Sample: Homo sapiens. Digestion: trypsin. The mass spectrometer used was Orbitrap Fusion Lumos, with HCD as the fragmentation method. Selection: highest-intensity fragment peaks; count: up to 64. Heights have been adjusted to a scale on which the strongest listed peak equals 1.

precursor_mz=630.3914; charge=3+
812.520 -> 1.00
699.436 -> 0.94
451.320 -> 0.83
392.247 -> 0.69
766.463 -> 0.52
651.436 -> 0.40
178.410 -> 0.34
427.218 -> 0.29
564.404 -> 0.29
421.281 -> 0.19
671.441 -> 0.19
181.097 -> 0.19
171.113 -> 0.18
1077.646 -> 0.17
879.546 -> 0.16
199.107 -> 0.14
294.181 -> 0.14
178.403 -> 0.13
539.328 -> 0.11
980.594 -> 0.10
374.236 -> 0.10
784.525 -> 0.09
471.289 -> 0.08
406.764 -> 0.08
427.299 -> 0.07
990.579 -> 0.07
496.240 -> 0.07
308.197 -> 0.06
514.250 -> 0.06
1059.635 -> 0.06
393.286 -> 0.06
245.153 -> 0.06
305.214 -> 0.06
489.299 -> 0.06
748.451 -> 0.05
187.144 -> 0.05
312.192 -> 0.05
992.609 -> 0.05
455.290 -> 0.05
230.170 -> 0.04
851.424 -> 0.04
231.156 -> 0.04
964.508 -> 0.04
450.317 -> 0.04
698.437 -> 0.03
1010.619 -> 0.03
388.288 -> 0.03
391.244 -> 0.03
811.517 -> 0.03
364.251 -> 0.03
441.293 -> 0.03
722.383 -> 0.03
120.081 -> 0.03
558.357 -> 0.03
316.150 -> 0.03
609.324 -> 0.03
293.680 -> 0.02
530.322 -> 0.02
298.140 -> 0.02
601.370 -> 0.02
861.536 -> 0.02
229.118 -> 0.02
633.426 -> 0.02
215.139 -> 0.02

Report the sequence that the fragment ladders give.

Given a precursor m/z of 630.3914 and a charge of 3+, the neutral mass equals 1888.152 Da.

y-ion ladder, read starting at the C-terminus, from H2O plus a proton (19.018):
y1 451.320: +432.302 = K(+304.21)
y2 564.404: +113.084 = L/I
y3 651.436: +87.032 = S
y4 766.463: +115.027 = D
y5 879.546: +113.083 = L/I
y6 980.594: +101.048 = T
y7 1077.646: +97.052 = P
From the last y ion up to MH+: 811.51 = an unresolved gap

b series (read from the N-terminus; start 1.007, a proton):
b1 392.247: +391.240 = S with the terminal +304.21
b2 489.299: +97.052 = P
b4 699.436: +210.137 = a gap that could be L/I + P
b5 812.520: +113.084 = L/I
b7 1010.619: +198.099 = a gap that could be P + T

Reading, N- to C-terminus: [TMTpro]-SP<210.137>LPTLDSLK[TMTpro] (unresolved stretches are given as masses). Mass does not tell L from I, so L stands for either.

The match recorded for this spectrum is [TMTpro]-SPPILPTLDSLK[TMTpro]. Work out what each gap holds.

210.137 = PI (calculated 210.137)
Calculated mass 1888.153 Da; observed 1888.152 Da.

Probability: 99%
Fragment assignments:
int(PT-CO): 171.11
int(PT-H2O): 181.10
int(TL-CO): 187.14
int(PT): 199.11
int(TL): 215.14
int(LD): 229.12
int(LPT-H2O): 294.18
int(LDS-H2O): 298.14
cleaved tag: 305.21
int(PPI): 308.20
int(LPT): 312.19
int(LDS): 316.15
a1: 364.25
b1: 392.25
int(PPIL): 421.28
int(PTLD): 427.22
y1: 451.32
b2-H2O: 471.29
b2: 489.30
int(PTLDS): 514.25
y7-H2O(2+): 530.32
y7(2+): 539.33
a3: 558.36
y2: 564.40
y3-H2O: 633.43
y3: 651.44
a4: 671.44
b4: 699.44
y4-H2O: 748.45
y4: 766.46
a5: 784.53
b5: 812.52
y5-H2O: 861.54
y5: 879.55
y6: 980.59
b7-H2O: 992.61
b7: 1010.62
y7-H2O: 1059.64
y7: 1077.65